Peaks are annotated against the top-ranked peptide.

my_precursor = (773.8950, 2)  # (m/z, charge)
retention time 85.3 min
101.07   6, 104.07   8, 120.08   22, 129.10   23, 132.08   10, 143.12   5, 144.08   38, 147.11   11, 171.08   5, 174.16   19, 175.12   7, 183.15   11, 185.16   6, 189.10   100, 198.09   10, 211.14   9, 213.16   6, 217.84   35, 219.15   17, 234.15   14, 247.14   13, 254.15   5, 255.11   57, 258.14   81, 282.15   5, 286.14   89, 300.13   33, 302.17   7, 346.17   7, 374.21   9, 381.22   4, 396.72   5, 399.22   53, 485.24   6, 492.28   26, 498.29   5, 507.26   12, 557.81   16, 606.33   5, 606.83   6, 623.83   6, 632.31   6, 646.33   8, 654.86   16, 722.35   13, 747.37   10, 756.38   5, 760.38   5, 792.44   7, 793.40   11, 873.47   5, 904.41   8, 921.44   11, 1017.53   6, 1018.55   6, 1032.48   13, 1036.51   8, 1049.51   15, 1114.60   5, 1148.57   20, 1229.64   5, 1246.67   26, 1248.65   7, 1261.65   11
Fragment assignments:
101.07: imm. Q
129.10: y1-H2O
147.11: y1
234.15: y2
258.14: a2
286.14: b2
381.22: b3-H2O
399.22: b3
498.29: b4
507.26: y4
722.35: y6
793.40: y7
904.41: y8-NH3
921.44: y8
1032.48: y9-NH3
1049.51: y9
1148.57: y10
1261.65: y11
Likeliest peptide: D[Carbamidomethyl]LLVQQASQC[Carbamidomethyl]LSK
Chance of being right: 0.40
Alternative assignments: [Carbamidomethyl]-DLLVQQASQC[Carbamidomethyl]LSK - 0.30; other - 0.30
Positional isomers that this scan does not fully resolve.

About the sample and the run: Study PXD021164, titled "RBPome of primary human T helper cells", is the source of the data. The material is from Homo sapiens. The sample: material: CD4+ T helper cells (TH0 culture); treatment: UV crosslinking; extract: oligo-dT RNA interactome capture eluate, RNase treated. Digested with trypsin. Acquisition details: instrument Q Exactive HF, fragmentation HCD.